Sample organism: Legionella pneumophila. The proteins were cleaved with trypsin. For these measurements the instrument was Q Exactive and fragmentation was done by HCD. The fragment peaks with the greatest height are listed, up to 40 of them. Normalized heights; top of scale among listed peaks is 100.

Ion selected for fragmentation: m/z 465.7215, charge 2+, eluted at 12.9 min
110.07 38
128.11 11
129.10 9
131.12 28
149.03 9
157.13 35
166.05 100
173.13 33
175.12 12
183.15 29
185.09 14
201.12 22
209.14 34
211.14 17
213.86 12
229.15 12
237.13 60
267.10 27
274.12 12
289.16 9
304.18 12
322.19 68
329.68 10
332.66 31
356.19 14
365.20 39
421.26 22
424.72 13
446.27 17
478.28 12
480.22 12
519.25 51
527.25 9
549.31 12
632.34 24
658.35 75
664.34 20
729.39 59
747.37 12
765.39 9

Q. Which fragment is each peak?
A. y1 +M[+15.9949] (166.05) | y2 +T (267.10) | b3 +ALH (322.19) | b4 +V (421.26) | b5 +G (478.28) | b6 +A (549.31) | b7 +D (664.34) | b8 +T (765.39) | b3-H2O (304.18) | b8-H2O (747.37) | a2 (157.13) | imm H (110.07)

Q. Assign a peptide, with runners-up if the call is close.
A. ALHVGADTM[+15.9949] [secure]

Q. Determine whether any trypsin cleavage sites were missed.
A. None were missed.

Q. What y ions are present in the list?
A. y1 and y2.